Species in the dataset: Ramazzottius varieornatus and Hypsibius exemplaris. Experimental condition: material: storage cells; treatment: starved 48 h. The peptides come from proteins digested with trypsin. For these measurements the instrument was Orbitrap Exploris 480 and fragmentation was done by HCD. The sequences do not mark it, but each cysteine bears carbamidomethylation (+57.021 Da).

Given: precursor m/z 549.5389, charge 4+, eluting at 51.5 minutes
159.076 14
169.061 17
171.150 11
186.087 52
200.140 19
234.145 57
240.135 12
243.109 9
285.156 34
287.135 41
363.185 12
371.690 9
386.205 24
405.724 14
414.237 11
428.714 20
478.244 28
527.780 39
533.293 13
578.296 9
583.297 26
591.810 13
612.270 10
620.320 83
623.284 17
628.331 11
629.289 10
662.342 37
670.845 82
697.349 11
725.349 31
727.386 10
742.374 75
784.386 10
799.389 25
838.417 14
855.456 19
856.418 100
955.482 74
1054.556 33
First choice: IKEEAGNITGQVVGHEGLESK (almost certain, 99%)
Modified residues: none
Monoisotopic mass: 2194.1230 Da
Share of listed intensity explained: 86%
Cleavages seen: 13 of 20
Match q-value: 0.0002
Source protein: Uncharacterized protein (RvY_11101-1, A0A1D1VNW9)
Taxon: Ramazzottius varieornatus
Neutral mass: 2194.126 Da
Residues the ladder does not order: I1-G6, G17-L18, S20-K21
Ions assigned: y2 = 234.145, y3 = 363.185, y5 = 533.293, y6 = 662.342, y7 = 799.389, y8 = 856.418, y8 2+ = 428.714, y9 = 955.482, y9 2+ = 478.244, y10 = 1054.556, y10 2+ = 527.780, y11 2+ = 591.810, y12 2+ = 620.320, y13 2+ = 670.845, y14 2+ = 727.386, b6 = 628.331, b7 = 742.374, b7 2+ = 371.690, b8 = 855.456, y11-NH3 2+ = 583.297, b7-NH3 = 725.349, int. TG = 159.076, int. GQ = 186.087, int. AGN = 243.109, int. GNI = 285.156, int. TGQ = 287.135, int. GNIT = 386.205